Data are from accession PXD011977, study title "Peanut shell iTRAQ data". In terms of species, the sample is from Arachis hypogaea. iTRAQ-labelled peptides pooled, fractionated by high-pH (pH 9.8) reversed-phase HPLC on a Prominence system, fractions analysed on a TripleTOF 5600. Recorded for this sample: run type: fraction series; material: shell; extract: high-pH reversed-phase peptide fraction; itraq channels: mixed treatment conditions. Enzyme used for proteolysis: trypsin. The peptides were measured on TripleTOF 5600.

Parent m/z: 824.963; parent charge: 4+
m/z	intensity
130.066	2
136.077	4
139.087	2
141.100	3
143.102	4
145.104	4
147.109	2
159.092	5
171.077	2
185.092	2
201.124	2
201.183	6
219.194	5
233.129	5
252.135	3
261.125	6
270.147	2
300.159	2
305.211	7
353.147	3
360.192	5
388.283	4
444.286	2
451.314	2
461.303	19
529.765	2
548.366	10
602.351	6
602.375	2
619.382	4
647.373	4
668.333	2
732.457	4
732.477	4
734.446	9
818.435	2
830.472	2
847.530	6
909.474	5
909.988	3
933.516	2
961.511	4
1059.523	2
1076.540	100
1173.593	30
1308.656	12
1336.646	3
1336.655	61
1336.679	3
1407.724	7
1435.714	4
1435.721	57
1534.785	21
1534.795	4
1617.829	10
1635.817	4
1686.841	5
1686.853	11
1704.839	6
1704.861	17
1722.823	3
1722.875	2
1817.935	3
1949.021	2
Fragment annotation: 548.366: y(2); 734.446: y(3); 847.530: y(4); 461.303: b(1); 830.472: b(5); 961.511: b(6); 1076.540: b(7); 1173.593: b(8); 1336.655: b(9); 1435.721: b(10); 1534.795: b(11); 1635.817: b(12); 818.435: b(12) 2+; 1722.875: b(13); 1949.021: b(15); 1059.523: b(7)-NH3; 529.765: b(7)-H2O 2+; 1617.829: b(12)-H2O; 1704.861: b(13)-H2O; 1817.935: b(14)-H2O; 909.474: b(14)-H2O 2+; 933.516: a(6); 1308.656: a(9); 1407.724: a(10); 201.124: int. VT; 360.192: int. PYV; 619.382: int. WK(+304.21); 136.077: imm. Y; 159.092: imm. W; 305.211: cleaved tag
Peptide candidates:
#1 (+304.21)-RPASNMDPYVVTSLIADTTILWK(+304.21)P, 99%
Modifications: an iTRAQ 8-plex tag on the N-terminus and an iTRAQ 8-plex tag on K23
Formula: C136[13C]14H242N36[15N]2O42S
Monoisotopic mass: 3295.8100 Da
Cleavages seen: 14 of 23
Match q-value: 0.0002
Observed mass: 3295.823 Da
Residues whose order the peaks leave open: P2-N5, A16-I20, K23-P24